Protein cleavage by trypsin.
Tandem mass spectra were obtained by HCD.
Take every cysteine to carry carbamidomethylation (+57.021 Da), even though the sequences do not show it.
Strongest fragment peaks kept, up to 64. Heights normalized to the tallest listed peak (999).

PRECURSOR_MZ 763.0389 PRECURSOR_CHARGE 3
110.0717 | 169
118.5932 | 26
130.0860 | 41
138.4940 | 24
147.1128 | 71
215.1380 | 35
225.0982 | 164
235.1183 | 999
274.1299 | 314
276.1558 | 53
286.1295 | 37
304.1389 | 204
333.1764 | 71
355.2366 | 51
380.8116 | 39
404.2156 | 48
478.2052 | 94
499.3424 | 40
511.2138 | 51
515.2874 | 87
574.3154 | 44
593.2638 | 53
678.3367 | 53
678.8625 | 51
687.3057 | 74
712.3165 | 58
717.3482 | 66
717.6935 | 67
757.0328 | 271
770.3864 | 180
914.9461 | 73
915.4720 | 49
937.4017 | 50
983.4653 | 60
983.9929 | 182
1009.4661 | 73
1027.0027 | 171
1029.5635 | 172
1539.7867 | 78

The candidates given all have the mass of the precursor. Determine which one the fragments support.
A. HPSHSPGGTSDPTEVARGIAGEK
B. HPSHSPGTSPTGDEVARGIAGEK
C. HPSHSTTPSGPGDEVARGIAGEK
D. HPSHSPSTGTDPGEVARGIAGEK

Pick C, HPSHSTTPSGPGDEVARGIAGEK.

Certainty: very high
Matched peaks: y1 (147.11); y2 (276.16); y3 (333.18); y4 (404.22); y6 (574.32); y10 (1029.56); y10^2 (515.29); y14^2 (678.34); y16 (1539.79); y16^2 (770.39); y19^2 (914.95); y20^2 (983.47); y21^2 (1027.00); y22^3 (717.35); b2 (235.12); y1-NH3 (130.09); b3-H2O (304.14); prec-H2O^3 (757.03); int SH (225.10); int PSGPGD (511.21); immonium H (110.07)